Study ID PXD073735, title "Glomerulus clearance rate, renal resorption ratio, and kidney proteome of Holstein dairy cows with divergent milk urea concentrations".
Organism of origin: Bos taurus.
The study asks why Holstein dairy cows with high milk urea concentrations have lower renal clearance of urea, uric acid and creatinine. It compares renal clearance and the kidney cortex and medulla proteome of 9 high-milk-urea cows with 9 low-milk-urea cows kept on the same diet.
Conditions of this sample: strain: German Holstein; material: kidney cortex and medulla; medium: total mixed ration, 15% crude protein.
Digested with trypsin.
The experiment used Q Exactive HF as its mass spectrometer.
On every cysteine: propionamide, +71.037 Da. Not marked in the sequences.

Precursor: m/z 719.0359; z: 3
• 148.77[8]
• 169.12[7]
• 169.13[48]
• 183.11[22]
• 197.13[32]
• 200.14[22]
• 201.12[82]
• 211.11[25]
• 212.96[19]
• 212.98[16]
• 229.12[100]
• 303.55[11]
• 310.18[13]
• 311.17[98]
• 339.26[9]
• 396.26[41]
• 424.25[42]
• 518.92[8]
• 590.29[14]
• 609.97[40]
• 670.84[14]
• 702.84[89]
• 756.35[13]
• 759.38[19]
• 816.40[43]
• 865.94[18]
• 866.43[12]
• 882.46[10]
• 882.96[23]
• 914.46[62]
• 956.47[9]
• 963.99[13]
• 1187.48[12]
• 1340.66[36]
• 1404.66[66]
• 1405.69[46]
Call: EVVPVNIPEAQEEM(ox)KEVAK
Match confidence: 0.90
Molecular formula: C93H155N23O33S; Explained intensity: 75%; Bond coverage: 6 of 18; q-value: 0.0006; Species: Bos taurus
Labelled peaks:
int. VP-CO	169.13
int. VP	197.13
y2-H2O	200.14
a2	201.12
b2-H2O	211.11
b2	229.12
b3-H2O	310.18
int. PVN	311.17
int. PVNI	424.25
y16³⁺	609.97
y12-CH4SO²⁺	670.84
y12²⁺	702.84
y13²⁺	759.38
y14²⁺	816.40
y15²⁺	865.94
y16²⁺	914.46
y17²⁺	963.99
y12-CH4SO	1340.66
y12	1404.66